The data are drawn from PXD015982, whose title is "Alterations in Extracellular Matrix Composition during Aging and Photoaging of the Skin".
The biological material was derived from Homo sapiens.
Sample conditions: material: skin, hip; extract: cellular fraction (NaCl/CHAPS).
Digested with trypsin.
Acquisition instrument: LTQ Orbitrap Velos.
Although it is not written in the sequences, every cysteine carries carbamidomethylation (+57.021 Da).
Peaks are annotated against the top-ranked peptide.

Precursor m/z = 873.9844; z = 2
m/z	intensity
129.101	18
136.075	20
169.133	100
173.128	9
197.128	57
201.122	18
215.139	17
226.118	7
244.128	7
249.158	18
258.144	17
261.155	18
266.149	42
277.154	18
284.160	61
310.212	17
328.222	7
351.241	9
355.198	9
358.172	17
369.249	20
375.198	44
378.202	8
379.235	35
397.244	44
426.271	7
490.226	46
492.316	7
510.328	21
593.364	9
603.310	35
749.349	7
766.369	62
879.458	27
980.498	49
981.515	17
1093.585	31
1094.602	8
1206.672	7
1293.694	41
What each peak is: y2 +NK at 261.155, y3 +N at 375.198, y4 +D at 490.226, y5 +L at 603.310, y6 +Y at 766.369, y7 +L at 879.458, y8 +T at 980.498, y9 +L at 1093.585, y10 +L at 1206.672, y11 +S at 1293.694, b3 +SGL at 258.144, b4 +P at 355.198, y1-18 at 129.101, y2-17 at 244.128, y3-17 at 358.172, y6-17 at 749.349, int(PV-28) at 169.133, int(SL-28) at 173.128, int(PV) at 197.128, int(SL) at 201.122, int(LT) at 215.139, int(LY-28) at 249.158, int(PVS-18) at 266.149, int(LY) at 277.154, int(PVS) at 284.160, int(LPV) at 310.212, int(LLT) at 328.222, int(TLY) at 378.202, int(LPVS) at 397.244, int(PVSLL) at 510.328, immonium Y at 136.075
Ranked matches: {"SGLPVSLLTLYLDNNK": "near certain"}
Mods: none
Molecular formula: C79H131N19O25
Calculated mass: 1745.9564 Da
Precursor error: -1.2 ppm
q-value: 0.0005
Protein match: Lumican (LUM, P51884)
Protein positions: 201-216
Taxon: Homo sapiens
Precursor neutral mass: 1745.954 Da